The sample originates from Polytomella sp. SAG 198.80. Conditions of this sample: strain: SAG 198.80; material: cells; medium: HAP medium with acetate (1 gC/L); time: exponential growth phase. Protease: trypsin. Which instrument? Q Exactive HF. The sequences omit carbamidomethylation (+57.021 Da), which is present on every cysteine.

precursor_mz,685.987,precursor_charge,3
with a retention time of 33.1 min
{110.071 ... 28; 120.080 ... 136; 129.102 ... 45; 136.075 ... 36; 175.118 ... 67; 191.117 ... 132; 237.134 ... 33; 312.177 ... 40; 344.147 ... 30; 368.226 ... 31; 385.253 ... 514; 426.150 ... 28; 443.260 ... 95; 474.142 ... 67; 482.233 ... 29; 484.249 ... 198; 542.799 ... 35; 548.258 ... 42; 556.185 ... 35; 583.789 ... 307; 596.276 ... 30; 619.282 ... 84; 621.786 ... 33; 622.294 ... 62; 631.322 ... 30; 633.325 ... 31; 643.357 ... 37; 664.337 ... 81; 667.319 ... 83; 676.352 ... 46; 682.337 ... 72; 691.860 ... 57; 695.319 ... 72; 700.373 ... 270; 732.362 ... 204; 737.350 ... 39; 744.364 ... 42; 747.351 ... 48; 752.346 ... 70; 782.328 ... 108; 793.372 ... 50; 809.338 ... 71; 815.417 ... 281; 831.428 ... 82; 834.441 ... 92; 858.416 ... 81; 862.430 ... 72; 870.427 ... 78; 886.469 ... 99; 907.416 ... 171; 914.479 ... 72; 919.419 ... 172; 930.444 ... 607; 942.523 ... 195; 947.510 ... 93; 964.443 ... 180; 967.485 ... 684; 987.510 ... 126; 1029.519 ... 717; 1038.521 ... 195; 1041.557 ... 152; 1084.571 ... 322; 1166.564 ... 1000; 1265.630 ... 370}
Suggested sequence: AFDNDEVVHVDDSIDPIR
How sure: 90%
Chemical formula: C88H134N24O33 | Matched intensity: 48% | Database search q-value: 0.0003 | Protein: Obg-like ATPase homolog (PPAR00522_LOCUS8936, A0A7S0UYI7) | Location: 128-145
Peak identities: 110.071 is imm H | 120.080 is imm F | 175.118 is y(1) | 191.117 is a(2) | 237.134 is int(VH) | 368.226 is y(3)-NH3 | 385.253 is y(3) | 474.142 is int(DNDE) | 583.789 is y(10)++ | 633.325 is y(11)++ | 815.417 is y(7) | 919.419 is y(16)++ | 930.444 is y(8) | 1029.519 is y(9) | 1166.564 is y(10) | 1265.630 is y(11)